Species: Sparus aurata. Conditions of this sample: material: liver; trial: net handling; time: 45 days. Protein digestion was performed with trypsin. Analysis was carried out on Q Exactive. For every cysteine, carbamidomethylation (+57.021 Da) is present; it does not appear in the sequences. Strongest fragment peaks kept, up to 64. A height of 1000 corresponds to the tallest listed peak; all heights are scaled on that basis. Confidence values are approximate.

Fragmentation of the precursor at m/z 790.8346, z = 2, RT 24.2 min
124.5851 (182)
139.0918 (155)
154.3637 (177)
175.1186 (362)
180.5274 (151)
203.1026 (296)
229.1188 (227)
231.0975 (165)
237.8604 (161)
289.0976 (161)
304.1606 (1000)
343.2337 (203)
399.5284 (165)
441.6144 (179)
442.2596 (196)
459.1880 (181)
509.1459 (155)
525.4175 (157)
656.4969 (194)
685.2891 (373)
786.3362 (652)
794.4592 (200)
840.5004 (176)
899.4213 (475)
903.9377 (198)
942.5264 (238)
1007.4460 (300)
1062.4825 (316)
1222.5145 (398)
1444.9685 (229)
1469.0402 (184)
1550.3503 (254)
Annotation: 304.1606 = y2; 786.3362 = y6; 899.4213 = y7; 1222.5145 = y9; 685.2891 = y5; 175.1186 = y1; 1062.4825 = y8; 203.1026 = a2; 231.0975 = b2; 289.0976 = QC internal
Assignment: TEQCYLTHEDER [99%]
Mods: only the fixed ones; Elemental formula: C64H97N19O26S; Calculated mass: 1579.6573 Da; Cleavages seen: 8 of 11; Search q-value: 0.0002; Observed mass: 1579.655 Da